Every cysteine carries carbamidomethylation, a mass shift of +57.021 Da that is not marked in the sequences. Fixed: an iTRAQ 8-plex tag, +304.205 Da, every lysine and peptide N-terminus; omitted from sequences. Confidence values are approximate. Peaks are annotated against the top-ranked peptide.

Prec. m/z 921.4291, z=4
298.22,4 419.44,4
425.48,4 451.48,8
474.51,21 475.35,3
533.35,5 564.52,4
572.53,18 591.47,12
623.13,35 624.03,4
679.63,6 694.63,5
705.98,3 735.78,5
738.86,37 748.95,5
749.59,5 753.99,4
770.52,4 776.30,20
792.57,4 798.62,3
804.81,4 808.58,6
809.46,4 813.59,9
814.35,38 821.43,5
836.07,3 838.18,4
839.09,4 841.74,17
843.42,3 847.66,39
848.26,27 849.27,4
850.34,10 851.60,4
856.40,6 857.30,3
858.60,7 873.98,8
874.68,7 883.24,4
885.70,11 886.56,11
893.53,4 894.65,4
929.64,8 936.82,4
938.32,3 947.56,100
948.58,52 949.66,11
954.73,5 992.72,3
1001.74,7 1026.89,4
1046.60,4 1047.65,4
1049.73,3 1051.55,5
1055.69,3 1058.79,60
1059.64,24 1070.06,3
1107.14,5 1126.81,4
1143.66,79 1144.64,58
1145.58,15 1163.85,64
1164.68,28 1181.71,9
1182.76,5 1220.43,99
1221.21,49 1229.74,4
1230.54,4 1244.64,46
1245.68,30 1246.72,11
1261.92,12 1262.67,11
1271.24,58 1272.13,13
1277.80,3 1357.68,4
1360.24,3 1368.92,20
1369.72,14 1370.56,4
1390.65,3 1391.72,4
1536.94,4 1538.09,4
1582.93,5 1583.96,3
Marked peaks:
533.35  y4
749.59  y6
850.34  y7
947.56  y8
474.51  y8(2+)
1046.60  y9
1143.66  y10
572.53  y10(2+)
1244.64  y11
623.13  y11(2+)
1357.68  y12
893.53  b6
1058.79  b16(2+)
1107.14  b17(2+)
1163.85  b18(2+)
1220.43  b19(2+)
1368.92  b22(2+)
929.64  y8-H2O
1261.92  b20-H2O(2+)
948.58  y8 M+1
1144.64  y10 M+1
1245.68  y11 M+1
Top candidate: AAADLM[Oxidation]TYCDAHACEDPLITPVPTSENPFR (confidence 99%)
PTMs: oxidation on M6
Molecular formula: C151[13C]7H244N41[15N]O53S3
Error: -5.0 ppm
Share of listed intensity explained: 51%
Precursor neutral mass: 3681.687 Da
Order not shown by the fragments: A1-M6, T7-D16, S25-E26, N27-R30

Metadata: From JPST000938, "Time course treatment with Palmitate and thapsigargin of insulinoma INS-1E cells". The sample was obtained from Rattus rattus. The sample: material: INS-1E insulinoma cells; strain: INS-1E. Protein cleavage by trypsin. Fragmentation by CID; spectra measured on LTQ Orbitrap Velos. Low-resolution MS/MS; allow 0.5 m/z on fragment masses.